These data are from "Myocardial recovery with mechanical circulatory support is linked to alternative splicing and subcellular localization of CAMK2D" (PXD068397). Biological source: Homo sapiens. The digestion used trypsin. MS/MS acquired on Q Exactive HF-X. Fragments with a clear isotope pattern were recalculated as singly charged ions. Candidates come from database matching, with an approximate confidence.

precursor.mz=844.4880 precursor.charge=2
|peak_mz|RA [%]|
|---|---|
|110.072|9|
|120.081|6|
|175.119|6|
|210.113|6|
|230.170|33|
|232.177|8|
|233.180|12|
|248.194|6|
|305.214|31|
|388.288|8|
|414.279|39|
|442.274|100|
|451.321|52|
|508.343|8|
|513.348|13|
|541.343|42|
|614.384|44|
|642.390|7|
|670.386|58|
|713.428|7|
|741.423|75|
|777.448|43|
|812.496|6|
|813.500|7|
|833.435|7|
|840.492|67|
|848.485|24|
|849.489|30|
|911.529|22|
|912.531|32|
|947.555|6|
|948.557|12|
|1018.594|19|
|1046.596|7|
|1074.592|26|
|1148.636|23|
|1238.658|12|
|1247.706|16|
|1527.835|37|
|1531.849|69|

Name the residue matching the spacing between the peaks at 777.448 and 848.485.
Subtraction gives 71.037, which matches the residue mass of alanine (A) (71.037).

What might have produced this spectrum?
1. [TMTpro]-HVEAVAYYK[TMTpro], probability 0.99

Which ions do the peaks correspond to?
imm. H	110.072
tag ion	305.214
a1	414.279
b1	442.274
y1	451.321
a2	513.348
b2	541.343
y2	614.384
a3	642.390
b3	670.386
a4	713.428
b4	741.423
y3	777.448
a5	812.496
b5	840.492
y4	848.485
b6	911.529
y5	947.555
y6	1018.594
a7	1046.596
b7	1074.592

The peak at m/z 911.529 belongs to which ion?
Peak at m/z 911.529, assigned b6: the first 6 residues (HVEAVA), charge 1+.

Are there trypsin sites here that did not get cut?
No, none.